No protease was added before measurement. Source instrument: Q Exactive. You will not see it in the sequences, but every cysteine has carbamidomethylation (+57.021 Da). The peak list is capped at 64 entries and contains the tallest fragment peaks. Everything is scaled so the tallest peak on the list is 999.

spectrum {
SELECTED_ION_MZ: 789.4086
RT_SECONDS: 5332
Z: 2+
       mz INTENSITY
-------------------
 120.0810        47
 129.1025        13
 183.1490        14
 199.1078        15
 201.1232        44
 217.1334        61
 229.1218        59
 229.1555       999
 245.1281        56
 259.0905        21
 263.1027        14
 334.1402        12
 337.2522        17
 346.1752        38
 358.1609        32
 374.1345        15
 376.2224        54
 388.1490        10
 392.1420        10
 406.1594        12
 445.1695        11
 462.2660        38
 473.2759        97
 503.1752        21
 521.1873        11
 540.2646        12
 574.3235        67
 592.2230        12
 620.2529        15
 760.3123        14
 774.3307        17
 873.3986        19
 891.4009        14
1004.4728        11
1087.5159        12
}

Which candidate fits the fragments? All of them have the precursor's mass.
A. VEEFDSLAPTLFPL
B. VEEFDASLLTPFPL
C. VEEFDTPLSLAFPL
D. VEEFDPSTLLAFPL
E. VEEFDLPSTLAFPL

VEEFDASLLTPFPL (B).

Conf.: 99%
Assignments: 229.1555 -> y2 +PL, 376.2224 -> y3 +F, 473.2759 -> y4 +P, 574.3235 -> y5 +T, 229.1218 -> b2 +VE, 358.1609 -> b3 +E, 620.2529 -> b5 +FD, 891.4009 -> b8 +ASL, 760.3123 -> b7-H2O, 873.3986 -> b8-H2O, 1087.5159 -> b10-H2O, 201.1232 -> a2, 199.1078 -> internal TP, 217.1334 -> internal PF-CO, 245.1281 -> internal PF, 259.0905 -> internal EE, 263.1027 -> internal FD, 334.1402 -> internal FDA, 346.1752 -> internal TPF, 374.1345 -> internal EFD-H2O, 388.1490 -> internal EEF-H2O, 392.1420 -> internal EFD, 406.1594 -> internal EEF, 521.1873 -> internal EEFD, 120.0810 -> F immonium